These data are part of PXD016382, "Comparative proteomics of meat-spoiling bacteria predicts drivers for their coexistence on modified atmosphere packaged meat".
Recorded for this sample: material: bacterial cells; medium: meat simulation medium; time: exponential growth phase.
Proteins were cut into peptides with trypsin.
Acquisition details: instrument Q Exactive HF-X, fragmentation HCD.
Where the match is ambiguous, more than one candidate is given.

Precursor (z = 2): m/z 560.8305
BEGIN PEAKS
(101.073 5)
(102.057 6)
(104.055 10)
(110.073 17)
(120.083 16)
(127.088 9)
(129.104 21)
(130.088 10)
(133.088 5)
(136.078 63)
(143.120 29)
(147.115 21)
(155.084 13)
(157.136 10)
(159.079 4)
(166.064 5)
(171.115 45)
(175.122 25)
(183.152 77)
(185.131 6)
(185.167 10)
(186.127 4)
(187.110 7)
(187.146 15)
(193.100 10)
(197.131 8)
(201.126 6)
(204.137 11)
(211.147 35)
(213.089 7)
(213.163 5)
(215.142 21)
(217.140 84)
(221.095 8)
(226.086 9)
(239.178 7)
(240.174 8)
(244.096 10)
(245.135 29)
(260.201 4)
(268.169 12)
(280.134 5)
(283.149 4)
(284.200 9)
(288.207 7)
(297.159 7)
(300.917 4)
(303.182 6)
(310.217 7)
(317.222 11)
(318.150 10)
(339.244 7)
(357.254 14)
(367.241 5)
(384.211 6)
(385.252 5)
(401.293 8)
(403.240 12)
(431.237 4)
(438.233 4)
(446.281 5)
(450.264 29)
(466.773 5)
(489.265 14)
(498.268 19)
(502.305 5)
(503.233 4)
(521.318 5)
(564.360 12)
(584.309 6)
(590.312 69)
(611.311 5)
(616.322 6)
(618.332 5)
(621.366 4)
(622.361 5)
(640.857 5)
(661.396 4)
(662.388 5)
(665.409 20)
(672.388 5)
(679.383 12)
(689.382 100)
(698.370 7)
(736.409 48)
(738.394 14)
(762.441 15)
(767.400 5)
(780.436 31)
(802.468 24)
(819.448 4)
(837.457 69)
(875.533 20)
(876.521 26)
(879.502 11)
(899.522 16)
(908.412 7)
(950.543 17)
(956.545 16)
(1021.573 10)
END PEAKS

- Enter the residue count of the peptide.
  A total of 12 residues.

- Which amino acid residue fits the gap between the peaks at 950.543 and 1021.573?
  Spacing 71.030 -> alanine (A), residue mass 71.037.

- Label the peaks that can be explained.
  [(147.115, "y_1 +K"), (204.137, "y_2 +G"), (317.222, "y_3 +L"), (521.318, "y_5 +GF"), (622.361, "y_6 +T"), (679.383, "y_7 +G"), (736.409, "y_8 +G"), (837.457, "y_9 +T"), (950.543, "y_10 +I"), (1021.573, "y_11 +A"), (171.115, "b_2 +VA"), (284.200, "b_3 +I"), (385.252, "b_4 +T"), (129.104, "y_1-H2O"), (130.088, "y_1-NH3"), (186.127, "y_2-H2O"), (187.110, "y_2-NH3"), (446.281, "y_4-H2O"), (819.448, "y_9-H2O"), (466.773, "y_10-H2O++"), (367.241, "b_4-H2O"), (143.120, "a_2"), (357.254, "a_4"), (120.083, "imm F")]

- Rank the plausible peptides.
  VAITGGTGFLGK (almost certain)
Likely interfering peptide: YGPIVTWQR (2+), giving y_1 175.122, b_2 221.095, y_2 303.182, b_3 318.150, b_4 431.237, y_3 489.265, y_4 590.312, y_5 689.382, y_6 802.468, y_7 899.522, y_8 956.545